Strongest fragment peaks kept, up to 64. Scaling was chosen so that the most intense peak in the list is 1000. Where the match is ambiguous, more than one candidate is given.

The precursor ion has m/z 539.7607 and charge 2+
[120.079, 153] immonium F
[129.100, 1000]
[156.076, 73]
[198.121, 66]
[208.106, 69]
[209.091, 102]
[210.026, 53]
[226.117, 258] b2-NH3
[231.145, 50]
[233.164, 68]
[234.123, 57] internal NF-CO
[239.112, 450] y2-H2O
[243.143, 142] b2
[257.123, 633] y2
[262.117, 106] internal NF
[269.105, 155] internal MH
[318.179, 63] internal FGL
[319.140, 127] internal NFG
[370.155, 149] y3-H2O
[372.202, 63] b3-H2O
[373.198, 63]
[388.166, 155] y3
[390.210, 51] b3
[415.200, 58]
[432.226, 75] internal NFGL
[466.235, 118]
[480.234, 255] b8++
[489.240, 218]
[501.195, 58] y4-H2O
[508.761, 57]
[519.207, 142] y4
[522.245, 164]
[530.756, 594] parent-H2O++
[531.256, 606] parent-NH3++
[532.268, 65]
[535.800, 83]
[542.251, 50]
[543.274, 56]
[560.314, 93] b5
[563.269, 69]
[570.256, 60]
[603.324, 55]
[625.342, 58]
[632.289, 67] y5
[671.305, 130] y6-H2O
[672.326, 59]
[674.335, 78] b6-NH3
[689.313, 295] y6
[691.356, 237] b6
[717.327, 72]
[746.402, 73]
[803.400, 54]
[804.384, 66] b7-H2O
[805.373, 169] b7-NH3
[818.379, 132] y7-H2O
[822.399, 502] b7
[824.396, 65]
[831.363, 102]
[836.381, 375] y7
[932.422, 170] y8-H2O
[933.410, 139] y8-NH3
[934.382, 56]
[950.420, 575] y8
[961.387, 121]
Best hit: KNFGLMMHT
Match confidence: high
Molecular formula: C47H75N13O12S2 | Bond coverage: 8 of 8 | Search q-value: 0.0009 | From protein: Mammaglobin-B (SCGB2A1, O75556) | Species: Homo sapiens | Order not shown by the fragments: none

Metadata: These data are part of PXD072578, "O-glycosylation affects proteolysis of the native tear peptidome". In terms of species, the sample is from Homo sapiens. Experimental condition: material: tear fluid; extract: endogenous peptides (10 kDa filtrate). No protease digestion was performed before the peptides were measured. The mass spectrometer used was Orbitrap Eclipse, with HCD as the fragmentation method.